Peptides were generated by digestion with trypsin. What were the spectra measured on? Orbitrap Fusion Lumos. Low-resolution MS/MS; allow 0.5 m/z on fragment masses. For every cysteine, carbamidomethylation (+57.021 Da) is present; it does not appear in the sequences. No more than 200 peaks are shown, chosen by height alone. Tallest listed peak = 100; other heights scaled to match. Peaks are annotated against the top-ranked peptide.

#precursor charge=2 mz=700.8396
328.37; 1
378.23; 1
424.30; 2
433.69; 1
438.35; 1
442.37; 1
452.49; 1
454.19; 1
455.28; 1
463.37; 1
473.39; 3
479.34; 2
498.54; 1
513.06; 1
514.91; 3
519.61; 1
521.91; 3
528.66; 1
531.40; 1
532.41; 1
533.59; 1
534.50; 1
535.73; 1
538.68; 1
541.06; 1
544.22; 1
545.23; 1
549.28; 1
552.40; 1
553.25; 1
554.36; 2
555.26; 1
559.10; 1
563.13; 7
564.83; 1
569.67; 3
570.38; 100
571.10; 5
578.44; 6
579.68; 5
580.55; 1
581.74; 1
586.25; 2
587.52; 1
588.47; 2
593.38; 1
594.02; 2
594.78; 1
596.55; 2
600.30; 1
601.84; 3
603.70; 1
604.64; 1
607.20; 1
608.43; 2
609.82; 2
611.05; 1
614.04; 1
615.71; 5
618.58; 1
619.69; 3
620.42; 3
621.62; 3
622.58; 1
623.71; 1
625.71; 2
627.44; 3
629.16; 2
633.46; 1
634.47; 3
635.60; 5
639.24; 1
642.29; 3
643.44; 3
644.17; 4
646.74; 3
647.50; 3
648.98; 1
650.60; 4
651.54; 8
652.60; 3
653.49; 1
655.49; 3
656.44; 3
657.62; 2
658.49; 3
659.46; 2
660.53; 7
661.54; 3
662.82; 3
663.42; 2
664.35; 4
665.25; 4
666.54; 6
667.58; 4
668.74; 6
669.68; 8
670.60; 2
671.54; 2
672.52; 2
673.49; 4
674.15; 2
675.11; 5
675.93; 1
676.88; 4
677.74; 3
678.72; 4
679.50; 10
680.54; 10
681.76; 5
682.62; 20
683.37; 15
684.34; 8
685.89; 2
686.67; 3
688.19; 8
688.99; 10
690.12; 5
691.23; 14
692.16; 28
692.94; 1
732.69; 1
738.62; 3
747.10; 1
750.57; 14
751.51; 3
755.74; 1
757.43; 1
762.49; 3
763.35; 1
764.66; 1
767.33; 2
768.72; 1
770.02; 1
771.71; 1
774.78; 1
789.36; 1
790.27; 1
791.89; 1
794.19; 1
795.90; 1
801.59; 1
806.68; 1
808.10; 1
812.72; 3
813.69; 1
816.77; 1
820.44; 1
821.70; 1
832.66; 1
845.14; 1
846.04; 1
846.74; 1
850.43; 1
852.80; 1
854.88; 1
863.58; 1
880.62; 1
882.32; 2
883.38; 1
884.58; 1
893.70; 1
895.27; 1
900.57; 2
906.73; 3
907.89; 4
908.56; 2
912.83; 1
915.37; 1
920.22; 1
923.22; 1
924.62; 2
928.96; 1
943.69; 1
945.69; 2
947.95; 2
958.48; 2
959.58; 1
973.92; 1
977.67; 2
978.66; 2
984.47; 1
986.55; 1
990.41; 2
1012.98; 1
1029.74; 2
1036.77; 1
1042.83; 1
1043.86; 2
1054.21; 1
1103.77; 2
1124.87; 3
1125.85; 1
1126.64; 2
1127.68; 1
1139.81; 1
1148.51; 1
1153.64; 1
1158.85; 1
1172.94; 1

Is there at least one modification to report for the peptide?
Yes - oxidation on M3.

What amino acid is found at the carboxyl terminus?
Lysine, symbol K.

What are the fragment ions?
y5 578.44
b5-NH3 634.47
b5 651.54
b5 isotope 652.60
y6 679.50
parent-H2O^2 692.16
y7 750.57
y7 isotope 751.51
y9 977.67
b10 1126.64
b10 isotope 1127.68

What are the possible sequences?
YLM(+15.99)NLATTSDQK
Reliability: 98%

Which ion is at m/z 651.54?
Assignment for m/z 651.54: b5, i.e. the first 5 residues (YLMNL), charge 1+.

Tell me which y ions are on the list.
y5, y6, y7 and y9.

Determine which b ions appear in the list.
b5 and b10.